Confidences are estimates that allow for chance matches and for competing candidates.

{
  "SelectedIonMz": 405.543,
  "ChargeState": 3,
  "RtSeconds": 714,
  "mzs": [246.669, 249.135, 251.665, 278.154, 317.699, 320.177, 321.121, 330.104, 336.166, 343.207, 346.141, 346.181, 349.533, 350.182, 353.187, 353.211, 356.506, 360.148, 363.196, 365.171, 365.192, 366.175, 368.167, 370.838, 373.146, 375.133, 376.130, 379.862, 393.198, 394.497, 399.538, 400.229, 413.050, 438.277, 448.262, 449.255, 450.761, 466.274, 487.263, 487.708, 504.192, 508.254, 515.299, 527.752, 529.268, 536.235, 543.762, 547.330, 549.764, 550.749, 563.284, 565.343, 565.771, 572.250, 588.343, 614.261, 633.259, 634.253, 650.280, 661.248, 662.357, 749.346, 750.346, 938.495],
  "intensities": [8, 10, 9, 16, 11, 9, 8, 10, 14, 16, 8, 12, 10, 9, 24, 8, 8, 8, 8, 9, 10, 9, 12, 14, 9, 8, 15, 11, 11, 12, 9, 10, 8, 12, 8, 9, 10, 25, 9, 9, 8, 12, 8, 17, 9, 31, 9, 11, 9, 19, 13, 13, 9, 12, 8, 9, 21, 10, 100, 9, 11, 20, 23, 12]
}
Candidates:
#1 KHSLVNEEMK	very high
PTMs: none
Explained intensity: 39%
Bond coverage: 6 of 9
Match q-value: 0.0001
Residues the ladder does not order: H2-S3, M9-K10
Assignments: 249.135 is b2-NH3 | 278.154 is y2 | 336.166 is b3-NH3 | 353.187 is b3 | 366.175 is y6-H2O^2 | 399.538 is parent-H2O^3 | 438.277 is a4 | 448.262 is b4-H2O | 466.274 is b4 | 536.235 is y4 | 543.762 is y9^2 | 547.330 is b5-H2O | 565.343 is b5 | 650.280 is y5 | 662.357 is b6-NH3 | 749.346 is y6

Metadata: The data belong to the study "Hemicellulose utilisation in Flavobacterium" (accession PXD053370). Sampled organism(s): Flavobacterium sp. F52. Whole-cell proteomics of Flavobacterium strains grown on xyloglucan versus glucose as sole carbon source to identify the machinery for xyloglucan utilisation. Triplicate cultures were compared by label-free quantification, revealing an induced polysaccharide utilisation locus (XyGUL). Conditions of this sample: strain: DSM2064 (UW101); material: whole cells; medium: minimal A medium with glucose. Proteins were cut into peptides with trypsin. Spectra from Orbitrap Fusion.